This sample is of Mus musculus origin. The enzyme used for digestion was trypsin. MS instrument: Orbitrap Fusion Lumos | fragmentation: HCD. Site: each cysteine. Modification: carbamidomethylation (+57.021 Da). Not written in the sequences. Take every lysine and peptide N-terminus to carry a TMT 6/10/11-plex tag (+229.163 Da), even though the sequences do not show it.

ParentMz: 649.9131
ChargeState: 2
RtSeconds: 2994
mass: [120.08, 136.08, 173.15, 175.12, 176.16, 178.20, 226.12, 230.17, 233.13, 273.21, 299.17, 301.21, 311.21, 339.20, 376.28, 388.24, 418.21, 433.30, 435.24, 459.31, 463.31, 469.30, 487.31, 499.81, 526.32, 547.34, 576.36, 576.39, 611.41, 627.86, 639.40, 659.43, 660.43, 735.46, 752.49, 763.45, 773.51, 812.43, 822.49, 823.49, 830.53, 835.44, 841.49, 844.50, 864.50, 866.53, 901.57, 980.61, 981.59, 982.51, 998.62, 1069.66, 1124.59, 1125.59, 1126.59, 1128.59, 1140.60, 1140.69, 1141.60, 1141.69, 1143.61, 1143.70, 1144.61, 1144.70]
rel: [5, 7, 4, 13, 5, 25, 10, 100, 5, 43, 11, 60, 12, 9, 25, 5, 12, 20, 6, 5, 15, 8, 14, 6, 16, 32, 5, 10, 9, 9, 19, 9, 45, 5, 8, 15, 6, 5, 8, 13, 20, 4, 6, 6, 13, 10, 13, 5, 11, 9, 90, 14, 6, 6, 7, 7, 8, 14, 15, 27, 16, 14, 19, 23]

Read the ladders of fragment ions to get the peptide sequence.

The precursor is at m/z 649.9131, its charge is 2+, and its neutral mass is 1297.812 Da.

Here is the y series, read from the C-terminus and starting from water plus a proton (19.018):
y1 376.28: +357.26 = K(+229.16)
y2 433.30: +57.02 = G
y3 547.34: +114.04 = N
y4 660.43: +113.09 = L/I
y5 773.51: +113.08 = L/I
y6 830.53: +57.02 = G
y7 901.57: +71.04 = A
y8 998.62: +97.05 = P
Last y ion to whole peptide (MH+): 300.20 = A with the terminal +229.16

Here is the b series, read from the N-terminus and starting from a proton (1.007):
b1 301.21: +300.20 = A with the terminal +229.16
b3 469.30: +168.09 = maybe A + P; order not shown
b4 526.32: +57.02 = G
b5 639.40: +113.08 = L/I
b6 752.49: +113.09 = L/I
b7 866.53: +114.04 = N
How far from the last b ion to MH+ minus water? 414.28 = maybe G + K(+229.16); order not shown

Record: peptide APAGILNGK, matched; mass 1297.812 Da, calculated. These steps cannot tell L from I.

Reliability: secure, 99%
Ion assignments:
m/z 376.28: y1
m/z 433.30: y2
m/z 547.34: y3
m/z 660.43: y4
m/z 773.51: y5
m/z 830.53: y6
m/z 901.57: y7
m/z 998.62: y8
m/z 499.81: y8 2+
m/z 301.21: b1
m/z 469.30: b3
m/z 526.32: b4
m/z 639.40: b5
m/z 752.49: b6
m/z 866.53: b7
m/z 981.59: y8-NH3
m/z 273.21: a1
m/z 611.41: a5
m/z 226.12: int PAG
m/z 339.20: int PAGI
m/z 230.17: intact tag
Looks chimeric with: GTVYLTPYR/2 at m/z 649.87, with y1 175.12, b2 388.24, y3 435.24, b3 487.31, b5 763.45, y6 812.43, b6 864.50